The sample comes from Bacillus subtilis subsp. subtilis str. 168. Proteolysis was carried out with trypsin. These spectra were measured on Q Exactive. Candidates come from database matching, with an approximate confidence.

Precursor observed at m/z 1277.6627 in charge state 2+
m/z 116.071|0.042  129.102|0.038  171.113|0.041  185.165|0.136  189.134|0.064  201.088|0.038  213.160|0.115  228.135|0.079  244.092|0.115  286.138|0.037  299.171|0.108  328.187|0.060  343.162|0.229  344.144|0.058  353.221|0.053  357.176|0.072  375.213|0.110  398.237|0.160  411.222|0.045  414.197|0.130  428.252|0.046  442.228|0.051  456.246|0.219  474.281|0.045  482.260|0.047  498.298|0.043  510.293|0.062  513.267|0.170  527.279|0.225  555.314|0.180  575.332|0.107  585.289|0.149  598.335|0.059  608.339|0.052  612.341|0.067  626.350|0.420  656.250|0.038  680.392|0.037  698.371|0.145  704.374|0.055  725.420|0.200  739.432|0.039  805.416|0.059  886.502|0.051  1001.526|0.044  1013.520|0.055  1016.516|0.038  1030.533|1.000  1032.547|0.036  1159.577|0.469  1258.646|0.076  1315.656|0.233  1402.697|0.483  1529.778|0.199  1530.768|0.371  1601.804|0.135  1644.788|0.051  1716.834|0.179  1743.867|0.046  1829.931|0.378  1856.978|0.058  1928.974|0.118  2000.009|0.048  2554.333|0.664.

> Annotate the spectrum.
- y1, 189.134
- y2, 375.213
- y3, 474.281
- y4, 575.332
- y5, 704.374
- y6, 805.416
- y8, 1030.533
- y9, 1159.577
- y10, 1258.646
- y11, 1315.656
- y12, 1402.697
- y13, 1530.768
- y14, 1601.804
- y15, 1716.834
- y17, 1928.974
- y18, 2000.009
- b2, 213.160
- b3, 328.187
- b5, 456.246
- b6, 555.314
- b7, 626.350
- b8, 725.420
- b7-H2O, 608.339
- a2, 185.165
- a5, 428.252
- parent, 2554.333
- internal AV, 171.113
- internal GAV, 228.135
- internal DGA, 244.092
- internal LDG, 286.138
- internal GAVA, 299.171
- internal DGAV, 343.162
- internal LDGA, 357.176

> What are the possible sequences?
VLDGAVAVLDAQSGVEPQTETVWR[+14.0157] (probable, 90%)

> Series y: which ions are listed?
y1, y2, y3, y4, y5, y6, y8, y9, y10, y11, y12, y13, y14, y15, y17 and y18.

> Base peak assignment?
At m/z 1030.533: y8, corresponding to the last 8 residues (PQTETVWR), charge 1+.

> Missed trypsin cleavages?
Missed cleavages: none.